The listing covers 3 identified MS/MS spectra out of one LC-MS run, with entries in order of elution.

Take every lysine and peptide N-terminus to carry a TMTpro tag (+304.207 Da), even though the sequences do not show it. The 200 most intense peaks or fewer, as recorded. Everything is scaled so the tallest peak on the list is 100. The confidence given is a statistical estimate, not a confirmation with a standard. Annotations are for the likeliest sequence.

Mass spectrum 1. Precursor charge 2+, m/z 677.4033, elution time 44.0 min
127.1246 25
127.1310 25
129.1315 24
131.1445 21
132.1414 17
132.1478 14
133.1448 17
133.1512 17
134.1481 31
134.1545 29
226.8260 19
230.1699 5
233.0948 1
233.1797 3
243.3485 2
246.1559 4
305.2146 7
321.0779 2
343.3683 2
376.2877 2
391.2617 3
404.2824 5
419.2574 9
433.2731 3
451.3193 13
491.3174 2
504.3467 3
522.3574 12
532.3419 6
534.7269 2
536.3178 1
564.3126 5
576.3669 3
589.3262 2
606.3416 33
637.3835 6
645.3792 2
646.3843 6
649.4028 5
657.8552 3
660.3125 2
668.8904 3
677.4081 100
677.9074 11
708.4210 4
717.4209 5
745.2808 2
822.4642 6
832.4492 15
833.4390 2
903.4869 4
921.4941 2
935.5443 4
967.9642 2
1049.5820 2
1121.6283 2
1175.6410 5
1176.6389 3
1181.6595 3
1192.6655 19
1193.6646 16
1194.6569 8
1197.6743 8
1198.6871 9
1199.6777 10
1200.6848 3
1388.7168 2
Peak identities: 451.3193 -> y1 | 522.3574 -> y2 | 637.3835 -> y3 | 708.4210 -> y4 | 822.4642 -> y5 | 935.5443 -> y6 | 419.2574 -> b1 | 532.3419 -> b2 | 646.3843 -> b3 | 717.4209 -> b4 | 832.4492 -> b5 | 903.4869 -> b6 | 391.2617 -> a1 | 504.3467 -> a2 | 668.8904 -> p-NH3²⁺ | 305.2146 -> intact tag | 127.1246 -> tag reporter | 127.1310 -> tag reporter | 129.1315 -> tag reporter | 131.1445 -> tag reporter | 132.1414 -> tag reporter | 132.1478 -> tag reporter | 133.1448 -> tag reporter | 133.1512 -> tag reporter | 134.1481 -> tag reporter | 134.1545 -> tag reporter
Top candidate: NINADAK
Assignment confidence: 99%
Modified residues: only the fixed ones | Monoisotopic mass: 1352.7909 Da | Bonds covered: 6 of 6 | Protein's organism: Bdellovibrio bacteriovorus | Neutral mass: 1352.792 Da | Order taken from the database: none

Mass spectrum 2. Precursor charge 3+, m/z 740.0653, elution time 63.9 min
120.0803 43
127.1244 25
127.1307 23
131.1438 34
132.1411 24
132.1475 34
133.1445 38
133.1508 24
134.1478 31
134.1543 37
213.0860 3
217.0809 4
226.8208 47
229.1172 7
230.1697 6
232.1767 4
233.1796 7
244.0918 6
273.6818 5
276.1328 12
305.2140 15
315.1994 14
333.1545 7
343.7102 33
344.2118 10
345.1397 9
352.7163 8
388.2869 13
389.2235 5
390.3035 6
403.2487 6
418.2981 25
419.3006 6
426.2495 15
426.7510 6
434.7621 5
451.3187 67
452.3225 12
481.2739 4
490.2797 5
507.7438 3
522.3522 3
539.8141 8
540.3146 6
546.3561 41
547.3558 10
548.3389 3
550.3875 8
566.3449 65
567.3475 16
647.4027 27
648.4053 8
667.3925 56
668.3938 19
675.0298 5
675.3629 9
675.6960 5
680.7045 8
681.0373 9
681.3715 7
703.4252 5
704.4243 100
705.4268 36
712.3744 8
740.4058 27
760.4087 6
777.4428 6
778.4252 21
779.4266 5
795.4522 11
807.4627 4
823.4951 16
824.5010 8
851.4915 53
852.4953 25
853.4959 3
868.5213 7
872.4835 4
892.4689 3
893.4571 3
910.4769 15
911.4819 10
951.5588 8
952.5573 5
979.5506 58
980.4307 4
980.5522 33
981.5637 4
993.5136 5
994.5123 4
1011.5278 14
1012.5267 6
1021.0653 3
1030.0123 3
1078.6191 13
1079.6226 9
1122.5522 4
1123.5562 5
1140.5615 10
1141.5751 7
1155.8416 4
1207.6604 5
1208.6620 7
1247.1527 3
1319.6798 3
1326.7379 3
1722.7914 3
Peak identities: 451.3187 -> y1 | 566.3449 -> y2 | 667.3925 -> y3 | 795.4522 -> y4 | 910.4769 -> y5 | 1011.5278 -> y6 | 1140.5615 -> y7 | 418.2981 -> b1 | 546.3561 -> b2 | 647.4027 -> b3 | 704.4243 -> b4 | 851.4915 -> b5 | 979.5506 -> b6 | 1078.6191 -> b7 | 1207.6604 -> b8 | 548.3389 -> y2-H2O | 777.4428 -> y4-H2O | 778.4252 -> y4-NH3 | 389.2235 -> y4-H2O²⁺ | 892.4689 -> y5-H2O | 893.4571 -> y5-NH3 | 993.5136 -> y6-H2O | 1122.5522 -> y7-H2O | 390.3035 -> a1 | 823.4951 -> a5 | 951.5588 -> a6 | 217.0809 -> internal-TD | 229.1172 -> internal-VE | 244.0918 -> internal-DQ | 276.1328 -> internal-FQ | 333.1545 -> internal-GFQ | 345.1397 -> internal-TDQ | 120.0803 -> imm F | 305.2140 -> intact tag | 127.1244 -> tag reporter | 127.1307 -> tag reporter | 131.1438 -> tag reporter | 132.1411 -> tag reporter | 132.1475 -> tag reporter | 133.1445 -> tag reporter | 133.1508 -> tag reporter | 134.1478 -> tag reporter | 134.1543 -> tag reporter | 419.3006 -> b1+i | 452.3225 -> y1+i | 547.3558 -> b2+i | 567.3475 -> y2+i | 648.4053 -> b3+i | 668.3938 -> y3+i | 705.4268 -> b4+i | 779.4266 -> y4-NH3+i | 824.5010 -> a5+i | 852.4953 -> b5+i | 853.4959 -> b5+2i | 911.4819 -> y5+i | 952.5573 -> a6+i | 980.5522 -> b6+i | 981.5637 -> b6+2i | 994.5123 -> y6-H2O+i | 1012.5267 -> y6+i | 1079.6226 -> b7+i | 1123.5562 -> y7-H2O+i | 1208.6620 -> b8+i
Top candidate: LQTGFQVETDQTDK
Assignment confidence: 99%
Modified residues: only the fixed ones | Monoisotopic mass: 2217.1774 Da | Bonds covered: 13 of 13 | Protein's organism: Bdellovibrio bacteriovorus | Neutral mass: 2217.174 Da | Order taken from the database: none

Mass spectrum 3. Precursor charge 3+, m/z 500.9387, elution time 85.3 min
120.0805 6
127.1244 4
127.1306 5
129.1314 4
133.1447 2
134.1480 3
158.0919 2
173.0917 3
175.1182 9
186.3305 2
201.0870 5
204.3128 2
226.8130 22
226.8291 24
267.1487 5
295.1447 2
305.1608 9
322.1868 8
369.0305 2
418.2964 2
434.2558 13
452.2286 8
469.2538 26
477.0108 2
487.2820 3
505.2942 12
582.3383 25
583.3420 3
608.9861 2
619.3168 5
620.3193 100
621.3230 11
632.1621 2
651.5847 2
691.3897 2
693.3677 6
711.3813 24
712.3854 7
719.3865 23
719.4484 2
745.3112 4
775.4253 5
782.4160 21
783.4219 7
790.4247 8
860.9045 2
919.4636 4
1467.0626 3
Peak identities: 175.1182 -> y1 | 322.1868 -> y2 | 469.2538 -> y3 | 582.3383 -> y4 | 711.3813 -> y5 | 782.4160 -> y6 | 434.2558 -> b1 | 505.2942 -> b2 | 620.3193 -> b3 | 719.3865 -> b4 | 790.4247 -> b5 | 919.4636 -> b6 | 158.0919 -> y1-NH3 | 305.1608 -> y2-NH3 | 452.2286 -> y3-NH3 | 693.3677 -> y5-H2O | 487.2820 -> b2-H2O | 691.3897 -> a4 | 173.0917 -> internal-AE-CO | 201.0870 -> internal-AE | 267.1487 -> internal-FF-CO | 295.1447 -> internal-FF | 120.0805 -> imm F | 127.1244 -> tag reporter | 127.1306 -> tag reporter | 129.1314 -> tag reporter | 133.1447 -> tag reporter | 134.1480 -> tag reporter | 583.3420 -> y4+i | 621.3230 -> b3+i | 712.3854 -> y5+i | 783.4219 -> y6+i
Top candidate: EADVAEIFFR
Assignment confidence: 99%
Modified residues: only the fixed ones | Monoisotopic mass: 1499.7945 Da | Bonds covered: 9 of 9 | Protein's organism: Bdellovibrio bacteriovorus | Neutral mass: 1499.794 Da | Order taken from the database: none

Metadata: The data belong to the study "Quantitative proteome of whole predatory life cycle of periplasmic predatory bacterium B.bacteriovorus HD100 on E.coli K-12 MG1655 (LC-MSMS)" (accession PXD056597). Source species: Bdellovibrio bacteriovorus HD100. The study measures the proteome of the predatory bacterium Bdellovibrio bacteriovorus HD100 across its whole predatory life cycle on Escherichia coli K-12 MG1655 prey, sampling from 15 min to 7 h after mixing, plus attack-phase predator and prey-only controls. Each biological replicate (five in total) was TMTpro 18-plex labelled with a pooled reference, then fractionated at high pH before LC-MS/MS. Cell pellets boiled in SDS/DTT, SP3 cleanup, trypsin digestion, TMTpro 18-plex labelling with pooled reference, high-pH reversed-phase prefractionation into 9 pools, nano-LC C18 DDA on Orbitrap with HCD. Conditions of this sample: strain: HD100 and K-12 MG1655; material: cell pellet; genotype: wild type; medium: Ca/HEPES buffer. The protease used was trypsin. Instrument = Orbitrap Fusion Lumos.